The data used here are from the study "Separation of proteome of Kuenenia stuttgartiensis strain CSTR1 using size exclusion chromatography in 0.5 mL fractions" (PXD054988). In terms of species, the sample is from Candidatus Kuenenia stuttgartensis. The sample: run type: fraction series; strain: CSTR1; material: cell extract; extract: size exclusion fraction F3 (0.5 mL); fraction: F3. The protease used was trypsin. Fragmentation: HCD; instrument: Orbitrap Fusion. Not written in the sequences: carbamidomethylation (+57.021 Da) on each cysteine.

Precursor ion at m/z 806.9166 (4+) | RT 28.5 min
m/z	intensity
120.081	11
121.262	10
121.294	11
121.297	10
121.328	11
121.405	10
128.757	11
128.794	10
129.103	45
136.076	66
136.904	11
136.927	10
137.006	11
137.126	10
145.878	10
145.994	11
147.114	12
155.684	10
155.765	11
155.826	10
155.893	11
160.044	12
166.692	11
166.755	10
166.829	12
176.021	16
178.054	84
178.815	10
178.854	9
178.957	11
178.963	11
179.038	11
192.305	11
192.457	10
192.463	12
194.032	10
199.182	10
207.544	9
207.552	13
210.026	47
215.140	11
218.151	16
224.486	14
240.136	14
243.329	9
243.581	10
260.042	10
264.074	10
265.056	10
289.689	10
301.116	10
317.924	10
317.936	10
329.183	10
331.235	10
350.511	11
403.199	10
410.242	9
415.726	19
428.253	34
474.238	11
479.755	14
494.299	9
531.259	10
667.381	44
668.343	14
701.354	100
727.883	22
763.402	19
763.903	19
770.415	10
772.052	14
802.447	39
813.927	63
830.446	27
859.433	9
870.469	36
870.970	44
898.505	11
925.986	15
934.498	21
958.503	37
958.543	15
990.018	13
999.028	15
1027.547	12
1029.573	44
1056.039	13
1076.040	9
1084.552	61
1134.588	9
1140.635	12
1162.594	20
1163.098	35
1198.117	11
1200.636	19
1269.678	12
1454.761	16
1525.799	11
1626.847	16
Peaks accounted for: 147.114 = y1 +K, 218.151 = y2 +A, 331.235 = y3 +L, 494.299 = y4 +Y, 770.415 = y6 +EF, 898.505 = y7 +K, 1027.547 = y8 +E, 1140.635 = y9 +I, 1269.678 = y10 +E, 1454.761 = y12 +GQ, 727.883 = y12++, 1525.799 = y13 +A, 763.402 = y13++, 1626.847 = y14 +T, 813.927 = y14++, 870.469 = y15++ +I, 934.498 = y16++ +Q, 1056.039 = y18++ +DQ, 1084.552 = y19++ +G, 1162.594 = y21++ +GV, 1198.117 = y22++ +A, 329.183 = b3 +AEK, 428.253 = b4 +V, 667.381 = b7 +PAA, 830.446 = b8 +Y, 415.726 = b8++, 958.503 = b10 +AG, 479.755 = b10++, 129.103 = y1-H2O, 925.986 = y16-NH3++, 990.018 = y17-NH3++, 1076.040 = y19-NH3++, 410.242 = b4-H2O, 802.447 = a8, 240.136 = int(PAA), 301.116 = int(GDQ), 403.199 = int(PAAY), 474.238 = int(PAAYA), 531.259 = int(PAAYAG), 120.081 = imm. F, 136.076 = imm. Y, 763.903 = y13++ iso1, 870.970 = y15++ iso1, 1163.098 = y21++ iso1
Peptide call: AEKVPAAYAGVGDQQITAGQEIEKEFYLAK 99%
Modifications: none; Explained intensity: 53%; Backbone bonds with an ion: 22 of 29; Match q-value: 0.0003; Organism: Kuenenia stuttgartiensis; Observed mass: 3223.637 Da